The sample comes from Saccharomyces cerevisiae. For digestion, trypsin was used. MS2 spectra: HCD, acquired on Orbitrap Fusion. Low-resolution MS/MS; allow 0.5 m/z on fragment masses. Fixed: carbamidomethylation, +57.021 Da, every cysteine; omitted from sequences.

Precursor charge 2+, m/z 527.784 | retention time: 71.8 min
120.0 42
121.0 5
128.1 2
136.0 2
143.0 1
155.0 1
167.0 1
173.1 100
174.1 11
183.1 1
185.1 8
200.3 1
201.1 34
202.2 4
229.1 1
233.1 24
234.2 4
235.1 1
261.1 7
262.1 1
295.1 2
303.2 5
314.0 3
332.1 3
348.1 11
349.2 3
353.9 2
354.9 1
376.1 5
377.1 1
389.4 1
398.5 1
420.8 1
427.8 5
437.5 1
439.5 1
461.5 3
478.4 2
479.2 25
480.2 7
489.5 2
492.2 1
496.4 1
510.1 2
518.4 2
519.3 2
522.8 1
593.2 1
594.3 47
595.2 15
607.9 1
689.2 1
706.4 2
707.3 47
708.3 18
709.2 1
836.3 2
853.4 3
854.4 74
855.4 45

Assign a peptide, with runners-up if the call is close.
SLFLDFFR[+10.0083]
Est. probability: 0.99

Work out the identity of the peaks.
120.0 [immonium F] | 173.1 [a2] | 185.1 [y1] | 201.1 [b2] | 332.1 [y2] | 348.1 [b3] | 427.8 [y6^2] | 479.2 [y3] | 480.2 [y3 13C] | 594.3 [y4] | 595.2 [y4 13C] | 707.3 [y5] | 708.3 [y5 13C] | 836.3 [y6-H2O] | 854.4 [y6] | 855.4 [y6 13C]

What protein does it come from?
Ribosome biogenesis protein RPF2 (RPF2, P36160), residues 159 to 166.